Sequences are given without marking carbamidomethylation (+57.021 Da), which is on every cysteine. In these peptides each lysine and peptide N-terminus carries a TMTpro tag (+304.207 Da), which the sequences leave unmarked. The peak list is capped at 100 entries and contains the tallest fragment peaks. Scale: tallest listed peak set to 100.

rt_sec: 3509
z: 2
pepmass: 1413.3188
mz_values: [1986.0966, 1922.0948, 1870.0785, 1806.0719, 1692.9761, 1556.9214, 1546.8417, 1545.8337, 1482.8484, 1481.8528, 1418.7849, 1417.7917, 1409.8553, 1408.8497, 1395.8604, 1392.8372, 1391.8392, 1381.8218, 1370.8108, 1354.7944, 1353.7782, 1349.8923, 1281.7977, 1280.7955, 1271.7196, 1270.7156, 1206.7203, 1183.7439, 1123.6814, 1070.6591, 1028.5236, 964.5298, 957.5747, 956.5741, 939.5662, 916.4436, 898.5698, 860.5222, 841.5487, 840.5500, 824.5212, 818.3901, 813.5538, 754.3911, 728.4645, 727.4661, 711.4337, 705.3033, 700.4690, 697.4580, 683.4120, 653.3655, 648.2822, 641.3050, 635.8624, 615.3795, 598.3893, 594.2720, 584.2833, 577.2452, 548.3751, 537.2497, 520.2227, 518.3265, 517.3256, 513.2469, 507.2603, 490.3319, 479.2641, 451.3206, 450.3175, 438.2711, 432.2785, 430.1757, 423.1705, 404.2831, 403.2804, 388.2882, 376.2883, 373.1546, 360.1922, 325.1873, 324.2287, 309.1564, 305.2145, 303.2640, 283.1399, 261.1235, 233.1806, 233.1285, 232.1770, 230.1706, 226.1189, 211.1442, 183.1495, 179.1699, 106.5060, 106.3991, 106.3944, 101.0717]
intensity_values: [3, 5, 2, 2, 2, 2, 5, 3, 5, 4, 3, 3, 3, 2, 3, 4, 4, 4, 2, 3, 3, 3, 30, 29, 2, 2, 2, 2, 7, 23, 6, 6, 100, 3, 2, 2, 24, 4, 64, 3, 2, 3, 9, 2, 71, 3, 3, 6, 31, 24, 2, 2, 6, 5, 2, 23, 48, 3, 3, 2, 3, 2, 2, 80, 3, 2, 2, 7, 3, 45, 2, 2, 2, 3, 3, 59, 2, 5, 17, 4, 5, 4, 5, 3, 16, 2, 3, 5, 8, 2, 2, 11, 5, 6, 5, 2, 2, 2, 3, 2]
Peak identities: {"451.3206": "y1", "598.3893": "y2", "697.4580": "y3", "860.5222": "y4", "957.5747": "y5", "1070.6591": "y6", "1183.7439": "y7", "1280.7955": "y8", "1408.8497": "y9", "404.2831": "b1", "518.3265": "b2", "615.3795": "b3", "728.4645": "b4", "841.5487": "b5", "898.5698": "b6", "1123.6814": "b8", "1270.7156": "b9", "1417.7917": "b10", "1545.8337": "b11", "1391.8392": "y9-NH3", "711.4337": "b4-NH3", "824.5212": "b5-NH3", "1206.7203": "b9-CH4SO", "1353.7782": "b10-CH4SO", "1481.8528": "b11-CH4SO", "376.2883": "a1", "490.3319": "a2", "700.4690": "a4", "813.5538": "a5", "183.1495": "internal-PI-CO", "211.1442": "internal-PI", "226.1189": "internal-PQ", "233.1285": "internal-PY-CO", "261.1235": "internal-PY", "283.1399": "internal-GPQ", "324.2287": "internal-PIL", "325.1873": "internal-NPI", "360.1922": "internal-PYV", "373.1546": "internal-PQM(ox)", "423.1705": "internal-QM(ox)F", "430.1757": "internal-GPQM(ox)", "438.2711": "internal-NPIL", "507.2603": "internal-PYVF", "520.2227": "internal-PQM(ox)F", "648.2822": "internal-PQM(ox)FQ", "683.4120": "internal-PILPYV", "101.0717": "Q immonium", "305.2145": "intact tag", "1271.7196": "b9 13C", "1281.7977": "y8 13C", "1392.8372": "y9-NH3 13C", "1409.8553": "y9 13C", "1418.7849": "b10 13C", "1482.8484": "b11-CH4SO 13C", "1546.8417": "b11 13C"}
Proposed peptide: VNPILGPQM(ox)FQPILPYVFK
Estimated confidence: almost certain
Calculated mass: 2824.6211 Da; Matched intensity: 85%; Bond coverage: 17 of 18; Measured neutral mass: 2824.623 Da; Residues whose order the peaks leave open: P7-Q8

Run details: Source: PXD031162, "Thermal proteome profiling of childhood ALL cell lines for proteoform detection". The sample was taken from Homo sapiens. Cells heated 3 min at 8 temperatures (41–63 °C), freeze-thaw lysis, soluble fraction digested with Lys-C/trypsin, TMTpro 16-plex labeled (two cell lines per set), HiRIEF fractionation (pI 3-10), nanoLC C18 on Q Exactive HF, DDA top5 HCD. Conditions of this sample: material: cells; health: childhood B cell precursor acute lymphoblastic leukemia; extract: soluble protein after heat treatment; fraction: 56. Digestion of the proteins employed trypsin. Measured on Q Exactive HF (HCD).